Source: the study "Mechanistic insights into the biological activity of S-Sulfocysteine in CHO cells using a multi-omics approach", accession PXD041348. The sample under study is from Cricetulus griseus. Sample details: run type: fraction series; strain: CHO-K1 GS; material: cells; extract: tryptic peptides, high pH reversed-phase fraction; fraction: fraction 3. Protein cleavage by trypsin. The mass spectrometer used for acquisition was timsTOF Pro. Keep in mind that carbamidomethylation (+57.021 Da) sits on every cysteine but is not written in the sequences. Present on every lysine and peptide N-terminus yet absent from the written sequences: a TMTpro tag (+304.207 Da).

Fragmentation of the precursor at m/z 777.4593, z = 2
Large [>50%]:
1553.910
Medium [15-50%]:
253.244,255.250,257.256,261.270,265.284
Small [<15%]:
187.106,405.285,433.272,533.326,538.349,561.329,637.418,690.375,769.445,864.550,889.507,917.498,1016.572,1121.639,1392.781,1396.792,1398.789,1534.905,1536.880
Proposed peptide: QQEGGIVSK - 0.90
Explained intensity: 33%
Cleavages seen: 5 of 8
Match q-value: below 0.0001
Neutral mass: 1552.904 Da
Order not shown by the fragments: G4-I6, S8-K9
Peaks accounted for: y2 (538.35); y3 (637.42); y6 (864.55); y8 (1121.64); b1 (433.27); b2 (561.33); b3 (690.38); b6 (917.50); b7 (1016.57); a6 (889.51); p (1553.91)